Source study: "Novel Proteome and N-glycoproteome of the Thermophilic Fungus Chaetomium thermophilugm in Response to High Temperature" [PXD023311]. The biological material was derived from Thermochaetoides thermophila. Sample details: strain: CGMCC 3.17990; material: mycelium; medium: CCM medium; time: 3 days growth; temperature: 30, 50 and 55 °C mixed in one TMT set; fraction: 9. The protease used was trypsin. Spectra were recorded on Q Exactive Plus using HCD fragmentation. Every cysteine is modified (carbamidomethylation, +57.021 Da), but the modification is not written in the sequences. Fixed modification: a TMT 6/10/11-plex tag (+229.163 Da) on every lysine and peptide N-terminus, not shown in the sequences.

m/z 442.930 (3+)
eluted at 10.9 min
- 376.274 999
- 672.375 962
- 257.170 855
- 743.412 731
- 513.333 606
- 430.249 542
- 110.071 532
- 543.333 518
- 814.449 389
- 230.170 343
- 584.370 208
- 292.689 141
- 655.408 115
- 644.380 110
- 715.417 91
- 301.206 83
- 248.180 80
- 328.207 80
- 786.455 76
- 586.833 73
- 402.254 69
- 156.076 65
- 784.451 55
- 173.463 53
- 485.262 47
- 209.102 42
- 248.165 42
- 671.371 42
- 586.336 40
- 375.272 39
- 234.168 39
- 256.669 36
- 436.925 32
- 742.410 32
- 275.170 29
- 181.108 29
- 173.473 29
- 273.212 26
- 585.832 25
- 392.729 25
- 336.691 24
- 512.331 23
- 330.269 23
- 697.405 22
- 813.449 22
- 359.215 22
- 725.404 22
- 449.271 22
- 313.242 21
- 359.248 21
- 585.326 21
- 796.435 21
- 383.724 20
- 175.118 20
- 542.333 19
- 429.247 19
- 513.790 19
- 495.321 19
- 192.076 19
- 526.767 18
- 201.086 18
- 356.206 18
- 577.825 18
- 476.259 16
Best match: AEIEAAHK
Probability: 99%
Monoisotopic mass: 1325.7709 Da; Bond coverage: 7 of 7; Protein: ethanolamine-phosphate cytidylyltransferase (CTHT_0063050, G0SEA4); Location: 409-416; Species: Chaetomium thermophilum; Measured neutral mass: 1325.768 Da; Residues whose order the peaks leave open: none
Marked peaks: imm(H) at 110.071, int(AH-CO) at 181.108, int(EA) at 201.086, int(AH) at 209.102, cleaved tag at 230.170, y2^2 at 257.170, a1 at 273.212, y3^2 at 292.689, b1 at 301.206, y4^2 at 328.207, y1-NH3 at 359.248, y1 at 376.274, y5-H2O^2 at 383.724, y5^2 at 392.729, a2 at 402.254, b2 at 430.249, prec-H2O^3 at 436.925, y6^2 at 449.271, b7^2 at 476.259, y2-H2O at 495.321, y2 at 513.333, y7^2 at 513.790, b3 at 543.333, y3 at 584.370, a4 at 644.380, y4 at 655.408, b4 at 672.375, a5 at 715.417, b5-H2O at 725.404, b5 at 743.412, y5 at 784.451, a6 at 786.455, b6-H2O at 796.435, b6 at 814.449